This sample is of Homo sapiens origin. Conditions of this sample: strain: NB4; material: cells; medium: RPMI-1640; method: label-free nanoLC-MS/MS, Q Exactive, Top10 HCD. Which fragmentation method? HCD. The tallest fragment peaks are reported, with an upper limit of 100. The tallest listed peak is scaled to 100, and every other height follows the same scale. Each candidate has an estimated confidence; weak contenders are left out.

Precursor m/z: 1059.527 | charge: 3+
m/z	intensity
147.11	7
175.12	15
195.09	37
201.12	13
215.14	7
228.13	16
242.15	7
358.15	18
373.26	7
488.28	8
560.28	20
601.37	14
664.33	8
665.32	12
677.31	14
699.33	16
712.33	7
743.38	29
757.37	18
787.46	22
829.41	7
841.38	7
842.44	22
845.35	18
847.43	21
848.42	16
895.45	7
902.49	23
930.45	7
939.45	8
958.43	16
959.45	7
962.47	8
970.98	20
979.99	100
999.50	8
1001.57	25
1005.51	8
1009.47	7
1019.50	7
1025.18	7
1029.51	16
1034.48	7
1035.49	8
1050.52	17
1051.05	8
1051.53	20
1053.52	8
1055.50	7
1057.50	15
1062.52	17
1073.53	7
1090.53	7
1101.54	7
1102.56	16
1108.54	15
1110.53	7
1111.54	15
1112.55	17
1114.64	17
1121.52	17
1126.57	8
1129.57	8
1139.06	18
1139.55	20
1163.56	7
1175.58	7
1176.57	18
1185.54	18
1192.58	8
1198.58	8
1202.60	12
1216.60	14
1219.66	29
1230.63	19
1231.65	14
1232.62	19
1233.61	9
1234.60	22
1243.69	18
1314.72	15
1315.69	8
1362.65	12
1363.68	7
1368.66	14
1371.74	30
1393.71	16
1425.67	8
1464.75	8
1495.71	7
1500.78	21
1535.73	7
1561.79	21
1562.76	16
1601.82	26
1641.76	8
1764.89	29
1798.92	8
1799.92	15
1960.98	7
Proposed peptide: FGQSGAGNNWAKGHYTEGAELVDSVLDVVR (very likely)
PTMs: none
Theoretical neutral mass: 3175.5323 Da
Explained intensity: 30%
Bond coverage: 15 of 29
Measured neutral mass: 3175.559 Da
Order taken from the database: F1-K12, G13-H14, S24-V25
Interpreted peaks: 175.12 (y1), 358.15 (int(GHY)), 373.26 (y3), 488.28 (y4), 601.37 (y5), 787.46 (y7), 902.49 (y8), 958.43 (b19-18(2+)), 970.98 (y18-18(2+)), 979.99 (y18(2+)), 1001.57 (y9), 1053.52 (prec-18(3+)), 1114.64 (y10), 1243.69 (y11), 1314.72 (y12), 1371.74 (y13), 1500.78 (y14), 1601.82 (y15), 1764.89 (y16)